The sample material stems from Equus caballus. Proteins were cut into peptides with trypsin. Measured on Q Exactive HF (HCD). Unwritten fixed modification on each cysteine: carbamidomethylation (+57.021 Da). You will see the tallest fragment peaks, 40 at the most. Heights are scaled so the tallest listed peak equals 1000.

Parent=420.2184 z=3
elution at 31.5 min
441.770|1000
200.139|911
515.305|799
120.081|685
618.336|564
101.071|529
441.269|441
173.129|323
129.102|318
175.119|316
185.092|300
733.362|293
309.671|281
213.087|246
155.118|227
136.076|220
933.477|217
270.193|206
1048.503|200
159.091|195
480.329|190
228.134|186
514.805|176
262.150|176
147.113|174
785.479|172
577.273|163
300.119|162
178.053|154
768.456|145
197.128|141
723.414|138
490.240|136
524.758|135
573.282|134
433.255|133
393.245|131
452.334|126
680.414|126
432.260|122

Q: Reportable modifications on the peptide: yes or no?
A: No reportable modification.

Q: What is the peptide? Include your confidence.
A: LPDSLDWREK (confidence 0.99)

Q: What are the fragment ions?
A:
y1 +K: 147.113
y3 +RE: 432.260
y4 +W: 618.336
y4 2+: 309.671
y5 +D: 733.362
y7 +SL: 933.477
y8 +D: 1048.503
y8 2+: 524.758
y9 2+ +P: 573.282
y1-H2O: 129.102
internal PDS: 300.119
immonium W: 159.091

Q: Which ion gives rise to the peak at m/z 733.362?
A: Assignment for m/z 733.362: y5, i.e. the last 5 residues (DWREK), charge 1+.